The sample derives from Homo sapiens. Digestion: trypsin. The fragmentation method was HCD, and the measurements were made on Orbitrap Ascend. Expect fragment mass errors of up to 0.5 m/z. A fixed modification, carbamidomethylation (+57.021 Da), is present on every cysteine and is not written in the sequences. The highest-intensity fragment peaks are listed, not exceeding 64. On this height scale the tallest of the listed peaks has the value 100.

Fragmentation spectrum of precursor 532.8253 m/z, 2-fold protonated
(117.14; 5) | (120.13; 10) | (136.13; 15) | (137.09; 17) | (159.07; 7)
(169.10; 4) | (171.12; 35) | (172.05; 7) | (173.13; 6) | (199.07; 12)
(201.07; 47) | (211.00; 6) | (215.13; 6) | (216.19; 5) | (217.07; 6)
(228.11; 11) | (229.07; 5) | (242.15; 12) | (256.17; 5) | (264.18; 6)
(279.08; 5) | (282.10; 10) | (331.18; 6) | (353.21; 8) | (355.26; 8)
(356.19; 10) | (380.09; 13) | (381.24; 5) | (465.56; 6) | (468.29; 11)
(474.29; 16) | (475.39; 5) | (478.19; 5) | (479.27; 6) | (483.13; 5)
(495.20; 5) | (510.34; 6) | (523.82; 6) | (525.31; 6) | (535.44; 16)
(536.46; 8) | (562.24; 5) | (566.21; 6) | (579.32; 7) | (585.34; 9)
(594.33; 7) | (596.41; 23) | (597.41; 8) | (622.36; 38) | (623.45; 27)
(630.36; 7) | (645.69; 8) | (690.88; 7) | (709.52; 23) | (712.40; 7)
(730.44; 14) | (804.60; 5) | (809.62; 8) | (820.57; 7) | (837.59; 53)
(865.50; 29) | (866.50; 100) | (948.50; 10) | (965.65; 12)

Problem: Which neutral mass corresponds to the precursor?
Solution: Computed: 1063.636 Da. Method: (m/z − 1.00728) × 2.

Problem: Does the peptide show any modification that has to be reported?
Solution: Yes. What should be reported: a heavy SILAC label on R9.

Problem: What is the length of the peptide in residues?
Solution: The peptide has 9 residues.

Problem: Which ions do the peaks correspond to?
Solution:
y2 +GR(+10) 242.15
y3 +L 355.26
y4 +L 468.29
y5 +Q 596.41
y6 +I 709.52
y7 +Q 837.59
y8 +Q 965.65
b2 +VQ 228.11
b3 +Q 356.19
y7-NH3 820.57
y8-NH3 948.50
parent-H2O(2+) 523.82

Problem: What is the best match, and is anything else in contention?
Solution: VQQIQLLGR(+10)
ID confidence: 99%

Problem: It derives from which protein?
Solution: Golgi-associated PDZ and coiled-coil motif-containing protein (GOPC, Q9HD26), residues 218 to 226.

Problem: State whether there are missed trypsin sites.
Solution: No.

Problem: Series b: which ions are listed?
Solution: b2 and b3.